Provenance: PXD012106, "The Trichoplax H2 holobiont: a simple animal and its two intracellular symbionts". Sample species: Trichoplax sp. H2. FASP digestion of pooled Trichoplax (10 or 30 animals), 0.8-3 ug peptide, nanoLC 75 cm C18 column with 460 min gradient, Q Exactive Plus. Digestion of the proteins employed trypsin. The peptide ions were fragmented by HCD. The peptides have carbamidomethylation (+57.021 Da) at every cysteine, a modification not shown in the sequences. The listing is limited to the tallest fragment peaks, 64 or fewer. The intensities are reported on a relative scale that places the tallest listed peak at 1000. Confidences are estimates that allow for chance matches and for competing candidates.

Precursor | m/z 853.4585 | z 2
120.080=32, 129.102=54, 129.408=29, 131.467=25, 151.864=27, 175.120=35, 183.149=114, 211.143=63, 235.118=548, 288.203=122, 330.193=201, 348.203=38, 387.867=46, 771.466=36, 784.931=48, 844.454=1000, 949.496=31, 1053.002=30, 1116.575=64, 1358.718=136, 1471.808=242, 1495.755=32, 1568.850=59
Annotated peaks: {"y1": 175.120, "y2": 288.203, "y6": 771.466, "y9": 1116.575, "y11": 1358.718, "y12": 1471.808, "y13": 1568.850, "y13²⁺": 784.931, "b2": 235.118, "b3": 348.203, "b3-H2O": 330.193, "parent-H2O²⁺": 844.454, "internal-PI-CO": 183.149, "internal-PI": 211.143}
Best candidate: HPIEISEEQLLEIR
Certainty: 99%
Modified residues: none; Formula: C75H124N20O25; Calculated mass: 1704.9046 Da; Matched intensity: 90%; From protein: Carbonic anhydrase (TRIADDRAFT_63940, B3RXW0)